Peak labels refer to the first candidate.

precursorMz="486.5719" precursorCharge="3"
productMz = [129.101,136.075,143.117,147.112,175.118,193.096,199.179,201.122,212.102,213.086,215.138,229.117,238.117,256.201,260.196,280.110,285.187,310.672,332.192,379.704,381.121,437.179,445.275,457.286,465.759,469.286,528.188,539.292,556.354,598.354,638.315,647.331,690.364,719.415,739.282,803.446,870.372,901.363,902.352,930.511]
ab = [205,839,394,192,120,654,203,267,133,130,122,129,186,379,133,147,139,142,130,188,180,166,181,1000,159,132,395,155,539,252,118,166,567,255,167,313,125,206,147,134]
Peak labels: y1 = 147.112; y4 = 457.286; y5 = 556.354; y6 = 719.415; y8 = 930.511; y8++ = 465.759; y9++ = 539.292; b2 = 381.121; b3 = 528.188; b5 = 739.282; b6 = 902.352; y1-H2O = 129.101; a1 = 193.096; internal PN = 212.102; imm Y = 136.075
First choice: [+57.0215]-YC[+57.0215]FPNYVGRPK
P(correct): 0.90
Also possible: none in contention
Mods: carbamidomethylation on the N-terminus and carbamidomethylation on C2
Calculated monoisotopic mass: 1456.6922 Da
Precursor error: +1.2 ppm
Intensity explained: 51%
Bond coverage: 6 of 10
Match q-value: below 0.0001
Precursor neutral mass: 1456.694 Da

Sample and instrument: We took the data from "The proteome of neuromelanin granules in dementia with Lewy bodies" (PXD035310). This one is from Homo sapiens. The peptides result from digestion with trypsin. For these measurements the instrument was Orbitrap Fusion Lumos and fragmentation was done by HCD.